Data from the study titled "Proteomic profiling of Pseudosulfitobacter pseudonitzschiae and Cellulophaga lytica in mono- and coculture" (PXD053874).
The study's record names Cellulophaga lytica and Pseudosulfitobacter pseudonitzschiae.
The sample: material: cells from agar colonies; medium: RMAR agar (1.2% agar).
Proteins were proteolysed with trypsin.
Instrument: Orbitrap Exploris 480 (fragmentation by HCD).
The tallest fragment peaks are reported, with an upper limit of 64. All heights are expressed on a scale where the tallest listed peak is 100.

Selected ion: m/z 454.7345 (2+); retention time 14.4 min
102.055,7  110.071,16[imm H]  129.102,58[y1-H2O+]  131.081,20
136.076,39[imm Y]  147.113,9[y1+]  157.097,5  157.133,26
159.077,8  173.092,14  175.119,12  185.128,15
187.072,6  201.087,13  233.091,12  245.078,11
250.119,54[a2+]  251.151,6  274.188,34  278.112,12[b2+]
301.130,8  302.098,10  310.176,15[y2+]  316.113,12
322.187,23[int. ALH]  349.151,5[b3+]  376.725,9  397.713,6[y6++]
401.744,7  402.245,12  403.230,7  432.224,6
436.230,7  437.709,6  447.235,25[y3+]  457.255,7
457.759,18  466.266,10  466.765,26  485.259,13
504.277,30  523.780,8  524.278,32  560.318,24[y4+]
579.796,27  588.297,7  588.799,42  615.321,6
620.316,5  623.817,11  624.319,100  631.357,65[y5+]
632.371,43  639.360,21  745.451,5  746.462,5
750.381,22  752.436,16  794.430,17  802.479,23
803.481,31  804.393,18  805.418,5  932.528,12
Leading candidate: NYALHYK (firm)
Modified residues: none
Theoretical neutral mass: 907.4552 Da
Mass error: -0.8 ppm
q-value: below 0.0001
Protein: Dipeptidyl carboxypeptidase (Celly_2846, F0RBL3)
Location: 543-549
Species: Cellulophaga lytica
Residues whose order the peaks leave open: none
Probably co-isolated: IAEDEGIKTEVR/3 at m/z 453.91, with y1+ 175.12, b2+ 185.13, y2+ 274.19, y3+ 403.23, y4+ 504.28, y5+ 632.37, y6+ 745.45, y7+ 802.48